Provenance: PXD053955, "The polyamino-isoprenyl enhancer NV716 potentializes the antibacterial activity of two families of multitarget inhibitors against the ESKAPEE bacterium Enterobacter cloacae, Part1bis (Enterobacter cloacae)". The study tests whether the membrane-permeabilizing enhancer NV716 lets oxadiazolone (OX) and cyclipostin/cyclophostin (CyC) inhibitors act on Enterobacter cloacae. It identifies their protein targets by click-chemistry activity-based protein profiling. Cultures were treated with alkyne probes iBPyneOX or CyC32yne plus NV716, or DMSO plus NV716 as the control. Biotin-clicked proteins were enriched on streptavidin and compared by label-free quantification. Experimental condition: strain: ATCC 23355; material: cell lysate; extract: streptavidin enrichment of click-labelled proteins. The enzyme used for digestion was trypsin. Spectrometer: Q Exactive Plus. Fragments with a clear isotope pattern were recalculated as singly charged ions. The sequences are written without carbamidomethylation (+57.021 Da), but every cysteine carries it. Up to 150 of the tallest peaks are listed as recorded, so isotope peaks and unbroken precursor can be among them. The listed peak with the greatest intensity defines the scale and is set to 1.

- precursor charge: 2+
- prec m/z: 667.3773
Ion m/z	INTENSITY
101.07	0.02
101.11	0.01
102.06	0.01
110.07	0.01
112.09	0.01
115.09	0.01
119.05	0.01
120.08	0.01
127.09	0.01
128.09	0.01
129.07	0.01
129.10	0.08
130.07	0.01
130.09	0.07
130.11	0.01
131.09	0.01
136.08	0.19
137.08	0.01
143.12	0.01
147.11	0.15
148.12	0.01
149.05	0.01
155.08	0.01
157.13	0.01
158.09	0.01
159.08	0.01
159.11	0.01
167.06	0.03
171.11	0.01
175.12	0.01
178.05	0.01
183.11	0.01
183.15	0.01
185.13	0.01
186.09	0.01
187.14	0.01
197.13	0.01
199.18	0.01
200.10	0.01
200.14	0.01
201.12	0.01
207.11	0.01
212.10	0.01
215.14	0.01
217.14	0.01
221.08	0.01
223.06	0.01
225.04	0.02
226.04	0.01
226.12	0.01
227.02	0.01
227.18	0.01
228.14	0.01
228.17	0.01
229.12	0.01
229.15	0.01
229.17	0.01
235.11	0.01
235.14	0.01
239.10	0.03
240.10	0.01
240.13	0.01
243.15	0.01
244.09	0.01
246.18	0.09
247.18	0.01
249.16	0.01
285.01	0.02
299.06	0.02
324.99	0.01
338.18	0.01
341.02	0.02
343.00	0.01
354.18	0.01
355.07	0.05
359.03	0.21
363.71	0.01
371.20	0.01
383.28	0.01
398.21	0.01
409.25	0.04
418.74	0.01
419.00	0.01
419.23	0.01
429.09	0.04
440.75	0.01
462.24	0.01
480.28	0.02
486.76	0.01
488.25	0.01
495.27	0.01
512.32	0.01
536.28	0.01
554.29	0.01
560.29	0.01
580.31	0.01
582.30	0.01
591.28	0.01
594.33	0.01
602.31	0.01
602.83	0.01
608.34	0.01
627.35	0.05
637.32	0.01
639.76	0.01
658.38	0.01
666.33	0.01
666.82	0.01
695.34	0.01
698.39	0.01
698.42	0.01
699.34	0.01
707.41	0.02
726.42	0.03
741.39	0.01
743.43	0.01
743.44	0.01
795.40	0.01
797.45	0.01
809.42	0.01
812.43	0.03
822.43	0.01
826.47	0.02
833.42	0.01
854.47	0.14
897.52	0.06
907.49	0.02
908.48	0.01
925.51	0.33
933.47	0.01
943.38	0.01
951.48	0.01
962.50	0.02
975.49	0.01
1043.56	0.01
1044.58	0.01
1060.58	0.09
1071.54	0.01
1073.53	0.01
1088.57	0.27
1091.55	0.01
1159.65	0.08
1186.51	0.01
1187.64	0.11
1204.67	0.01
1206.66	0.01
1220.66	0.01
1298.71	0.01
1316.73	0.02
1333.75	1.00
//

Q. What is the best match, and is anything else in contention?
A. ILREDVQAYVK
Chance of being right: 0.99

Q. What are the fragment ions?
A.
147.11: y(1)+
246.18: y(2)+
409.25: y(3)+
480.28: y(4)+
608.34: y(5)+
707.41: y(6)+
951.48: y(8)+
554.29: y(9)++
1220.66: y(10)+
227.18: b(2)+
383.28: b(3)+
512.32: b(4)+
627.35: b(5)+
726.42: b(6)+
363.71: b(6)++
854.47: b(7)+
925.51: b(8)+
1088.57: b(9)+
1187.64: b(10)+
594.33: b(10)++
129.10: y(1)-H2O+
130.09: y(1)-NH3+
228.17: y(2)-H2O+
229.15: y(2)-NH3+
933.47: y(8)-H2O+
418.74: b(7)-H2O++
907.49: b(8)-H2O+
908.48: b(8)-NH3+
1071.54: b(9)-NH3+
536.28: b(9)-NH3++
199.18: a(2)+
698.42: a(6)+
826.47: a(7)+
897.52: a(8)+
1060.58: a(9)+
1159.65: a(10)+
658.38: p-H2O++
1333.75: p+
200.10: internal QA
200.14: internal VQ-CO
207.11: internal AY-CO
228.14: internal VQ
235.11: internal AY
462.24: internal VQAY
101.07: imm Q
101.11: imm K
102.06: imm E
112.09: imm R-NH3
136.08: imm Y
130.11: y(1)-H2O+ 13C
131.09: y(1)-NH3+ 13C
137.08: imm Y 13C
148.12: y(1)+ 13C
229.17: y(2)-H2O+ 13C
247.18: y(2)+ 13C

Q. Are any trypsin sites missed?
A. No cut occurred after R3, so the count is 1.

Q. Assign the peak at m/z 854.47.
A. The peak at m/z 854.47 is the ion b(7)+, which here means the first 7 residues (ILREDVQ), charge 1+.

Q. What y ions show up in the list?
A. y1, y2, y3, y4, y5, y6, y8, y9 and y10.